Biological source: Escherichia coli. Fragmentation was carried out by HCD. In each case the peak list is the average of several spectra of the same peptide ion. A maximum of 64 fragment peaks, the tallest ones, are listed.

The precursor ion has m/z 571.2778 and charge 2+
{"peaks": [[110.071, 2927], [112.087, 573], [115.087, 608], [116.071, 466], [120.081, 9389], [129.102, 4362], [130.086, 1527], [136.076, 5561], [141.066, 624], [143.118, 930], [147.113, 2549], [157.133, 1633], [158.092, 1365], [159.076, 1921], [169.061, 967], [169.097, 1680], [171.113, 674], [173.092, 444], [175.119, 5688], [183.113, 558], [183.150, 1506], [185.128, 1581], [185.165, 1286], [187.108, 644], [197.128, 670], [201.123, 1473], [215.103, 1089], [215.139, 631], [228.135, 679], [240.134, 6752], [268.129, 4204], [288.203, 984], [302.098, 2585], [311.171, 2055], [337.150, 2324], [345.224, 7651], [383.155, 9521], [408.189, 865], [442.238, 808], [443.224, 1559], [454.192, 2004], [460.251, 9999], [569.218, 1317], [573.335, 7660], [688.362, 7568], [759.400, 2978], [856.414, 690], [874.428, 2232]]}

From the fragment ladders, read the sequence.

With m/z 571.2778 and charge 2+, the precursor has a neutral mass of 1140.541 Da.

y ladder, starting at 19.018 for water plus a proton, read from the C-terminus:
y1 175.119: +156.101 = R
y2 288.203: +113.084 = L/I
y3 345.224: +57.021 = G
y4 460.251: +115.027 = tentatively D
y5 573.335: +113.084 = L/I
y6 688.362: +115.027 = D
y7 759.400: +71.038 = A
y8 874.428: +115.028 = D
From the end of the y ladder to the whole peptide (MH+): 267.12 = a gap (residues unknown)

For the b series, read from the N-terminus and start from a proton (1.007):
b 169.061: +168.054 = a gap (residues unknown)
b 268.129: +99.068 = V
b 383.155: +115.026 = D
b 454.192: +71.037 = A
b 569.218: +115.026 = D

Sequence with mass gaps: [168.054]VDADL[115.027]GLR. Each L may be isoleucine.

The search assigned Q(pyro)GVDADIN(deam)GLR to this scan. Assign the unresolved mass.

The gap of 168.054 is Q(pyro)G, calculated 168.053.
The gap of 115.027 is N(deam), calculated 115.027.
Calculated mass 1140.541 Da; observed 1140.541 Da.

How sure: confident
Peak assignments: 175.119 [y(1)] | 288.203 [y(2)] | 345.224 [y(3)] | 460.251 [y(4)] | 573.335 [y(5)] | 688.362 [y(6)] | 759.400 [y(7)] | 874.428 [y(8)] | 169.061 [b(2)] | 268.129 [b(3)] | 383.155 [b(4)] | 454.192 [b(5)] | 569.218 [b(6)] | 158.092 [y(1)-NH3] | 442.238 [y(4)-H2O] | 443.224 [y(4)-NH3] | 856.414 [y(8)-H2O] | 141.066 [a(2)] | 240.134 [a(3)] | 143.118 [internal-GL-CO] | 171.113 [internal-GL] | 187.108 [internal-VD-CO] | 215.103 [internal-VD] | 302.098 [internal-DAD] | 112.087 [imm. R-NH3]